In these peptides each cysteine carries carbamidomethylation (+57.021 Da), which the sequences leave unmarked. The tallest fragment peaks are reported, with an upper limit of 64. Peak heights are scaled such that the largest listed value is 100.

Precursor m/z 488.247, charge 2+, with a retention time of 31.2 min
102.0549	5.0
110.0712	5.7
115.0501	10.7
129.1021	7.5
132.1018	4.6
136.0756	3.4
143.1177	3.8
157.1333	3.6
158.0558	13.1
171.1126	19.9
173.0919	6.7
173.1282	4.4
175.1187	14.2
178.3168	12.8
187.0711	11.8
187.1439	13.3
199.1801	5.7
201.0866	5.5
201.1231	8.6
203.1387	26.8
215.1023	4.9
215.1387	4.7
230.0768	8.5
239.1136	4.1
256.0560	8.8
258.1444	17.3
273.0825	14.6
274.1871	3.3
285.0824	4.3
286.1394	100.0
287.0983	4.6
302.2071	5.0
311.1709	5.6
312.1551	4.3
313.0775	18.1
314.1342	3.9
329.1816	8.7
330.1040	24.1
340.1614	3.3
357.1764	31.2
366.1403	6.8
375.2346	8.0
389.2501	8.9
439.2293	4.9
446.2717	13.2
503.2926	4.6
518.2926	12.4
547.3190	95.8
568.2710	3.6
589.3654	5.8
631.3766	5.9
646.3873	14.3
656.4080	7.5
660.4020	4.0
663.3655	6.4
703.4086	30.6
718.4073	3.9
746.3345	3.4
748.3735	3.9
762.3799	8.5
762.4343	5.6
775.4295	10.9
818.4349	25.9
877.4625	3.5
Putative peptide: (carb)-NDGVTATVR
Posterior probability: 85%
Elemental formula: C38H66N14O16
Share of listed intensity explained: 41%
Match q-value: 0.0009
Fragment matches:
  158.0558 b1
  175.1187 y1
  256.0560 b2-NH3
  258.1444 int(GVT)
  273.0825 b2
  274.1871 y2
  313.0775 b3-NH3
  329.1816 int(GVTA)
  330.1040 b3
  375.2346 y3
  446.2717 y4
  547.3190 y5
  646.3873 y6
  703.4086 y7
  818.4349 y8

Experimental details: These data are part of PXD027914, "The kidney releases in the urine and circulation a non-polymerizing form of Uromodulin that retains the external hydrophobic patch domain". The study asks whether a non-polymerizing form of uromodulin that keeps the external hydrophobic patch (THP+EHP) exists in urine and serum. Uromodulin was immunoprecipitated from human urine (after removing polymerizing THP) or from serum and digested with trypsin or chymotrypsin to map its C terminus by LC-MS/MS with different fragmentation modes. Sample details: organism: Homo sapiens; method: Orbitrap Fusion Lumos, trypsin digest, EThcD. The proteins were cleaved with trypsin. Ion dissociation was performed by HCD.